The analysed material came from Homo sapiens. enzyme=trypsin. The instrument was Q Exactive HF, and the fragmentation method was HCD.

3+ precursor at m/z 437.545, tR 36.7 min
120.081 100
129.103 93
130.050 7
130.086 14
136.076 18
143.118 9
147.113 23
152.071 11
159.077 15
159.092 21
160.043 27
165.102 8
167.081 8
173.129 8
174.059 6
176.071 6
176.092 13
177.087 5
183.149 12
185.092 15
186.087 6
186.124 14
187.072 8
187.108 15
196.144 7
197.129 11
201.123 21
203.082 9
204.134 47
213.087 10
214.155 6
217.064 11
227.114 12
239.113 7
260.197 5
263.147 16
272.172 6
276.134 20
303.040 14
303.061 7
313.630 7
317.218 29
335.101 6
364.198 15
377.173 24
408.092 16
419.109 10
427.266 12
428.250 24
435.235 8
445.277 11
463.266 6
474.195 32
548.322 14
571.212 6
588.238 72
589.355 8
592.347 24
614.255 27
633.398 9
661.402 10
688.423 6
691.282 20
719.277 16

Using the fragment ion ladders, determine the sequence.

At charge 3+, a precursor m/z of 437.545 gives a neutral mass of 1309.613 Da.

We read the y series from the C-terminus, starting from water plus a proton (19.018):
y1 147.113: +128.095 = K
y2 204.134: +57.021 = G
y3 317.218: +113.084 = L/I
y4 445.277: +128.059 = Q
y5 592.347: +147.070 = F
Remaining mass between the last y ion and MH+: 718.27 = an unread stretch

Reading the b ions from the N-terminus, with a proton (1.007) as the start:
b? 474.195: +473.188 = an unread stretch
b? 588.238: +114.043 = N
b? 719.277: +131.039 = M

Combined: <473.188>NMFQLGK. These steps give only the mass of each gap. Each L may be isoleucine.

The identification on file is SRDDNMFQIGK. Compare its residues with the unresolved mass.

- SRDD: calculated 473.187, observed 473.188
The whole peptide comes to 1309.608 Da, against 1309.613 measured.

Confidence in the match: 99%
Matched peaks: y1 (147.113) | y2 (204.134) | y3 (317.218) | y4 (445.277) | y5 (592.347) | b4 (474.195) | b5 (588.238) | b6 (719.277) | y1-H2O (129.103) | y1-NH3 (130.086) | y2-H2O (186.124) | y2-NH3 (187.108) | y4-H2O (427.266) | y4-NH3 (428.250) | b2-NH3 (227.114) | b5-NH3 (571.212) | a6 (691.282) | imm(F) (120.081)